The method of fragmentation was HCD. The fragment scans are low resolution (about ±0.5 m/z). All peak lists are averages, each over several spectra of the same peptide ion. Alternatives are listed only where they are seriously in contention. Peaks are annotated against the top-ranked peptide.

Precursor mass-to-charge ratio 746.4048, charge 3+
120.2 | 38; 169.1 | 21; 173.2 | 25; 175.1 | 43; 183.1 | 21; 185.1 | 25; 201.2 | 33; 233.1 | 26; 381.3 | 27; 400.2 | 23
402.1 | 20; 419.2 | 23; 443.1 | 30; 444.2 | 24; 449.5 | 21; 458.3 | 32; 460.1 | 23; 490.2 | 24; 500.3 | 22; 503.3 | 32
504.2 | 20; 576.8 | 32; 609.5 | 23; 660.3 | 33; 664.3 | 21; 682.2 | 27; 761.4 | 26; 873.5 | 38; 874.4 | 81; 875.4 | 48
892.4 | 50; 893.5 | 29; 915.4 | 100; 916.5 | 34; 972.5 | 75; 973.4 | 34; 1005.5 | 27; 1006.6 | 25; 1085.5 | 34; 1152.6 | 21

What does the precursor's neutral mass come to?
In daltons, 2236.193, from (m/z − 1.00728) × 3.

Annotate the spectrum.
175.1  y1
419.2  y3
490.2  y4
660.3  y6
761.4  y7
381.3  y7 2+
915.4  y9
458.3  y9 2+
972.5  y10
1085.5  y11
682.2  b7
892.4  b9
1005.5  b10
1152.6  b11
576.8  b11 2+
402.1  y3-NH3
183.1  a2
664.3  b7-H2O or y13-H2O 2+
874.4  b18 2+ or b9-H2O
120.2  imm. F
893.5  b9 M+1
916.5  y9 M+1
973.4  y10 M+1

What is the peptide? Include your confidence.
LPADPSTPIIM[Oxidation]IGPGTGLAPFR
Estimated probability: 0.99

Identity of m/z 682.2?
Peak m/z 682.2 -> b7: the first 7 residues (LPADPST), charge 1+.

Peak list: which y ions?
y1, y3, y4, y6, y7, y9, y10 and y11.

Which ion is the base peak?
The identity of the m/z 915.4 peak is y9: the last 9 residues (PGTGLAPFR), charge 1+.